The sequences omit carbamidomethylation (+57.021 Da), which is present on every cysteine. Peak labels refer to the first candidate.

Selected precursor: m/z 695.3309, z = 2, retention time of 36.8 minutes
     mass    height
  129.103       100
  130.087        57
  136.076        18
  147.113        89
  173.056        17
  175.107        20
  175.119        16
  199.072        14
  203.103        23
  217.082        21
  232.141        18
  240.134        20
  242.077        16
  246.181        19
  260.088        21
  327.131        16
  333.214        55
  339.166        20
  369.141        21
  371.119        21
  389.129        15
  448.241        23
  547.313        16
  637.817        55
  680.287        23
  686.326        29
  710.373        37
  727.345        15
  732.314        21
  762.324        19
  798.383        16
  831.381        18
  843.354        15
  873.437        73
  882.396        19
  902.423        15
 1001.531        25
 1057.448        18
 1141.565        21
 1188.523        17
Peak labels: 129.10: y1-H2O | 130.09: y1-NH3 | 136.08: imm(Y) | 147.11: y1 | 173.06: b2 | 199.07: internal SE-H2O | 217.08: internal SE | 242.08: b3-H2O | 246.18: y2 | 260.09: b3 | 333.21: y3 | 371.12: b4-H2O | 389.13: b4 | 448.24: y4 | 547.31: y5 | 637.82: y11++ | 680.29: b6 | 686.33: precursor-H2O++ | 710.37: y6 | 843.35: b7 | 873.44: y7 | 1001.53: y8 | 1057.45: b9
Best match: DGSEKYYVDSVK - 99%
Mods: none
Chemical formula: C61H92N14O23
Measured neutral mass: 1388.647 Da

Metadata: Origin (species): Homo sapiens. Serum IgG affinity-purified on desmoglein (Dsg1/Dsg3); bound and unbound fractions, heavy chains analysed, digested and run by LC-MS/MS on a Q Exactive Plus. Sample details: material: serum antibodies; extract: desmoglein affinity-purified (bound) fraction; method: LC-MS/MS, Q Exactive Plus. For these spectra the fragmentation method was HCD.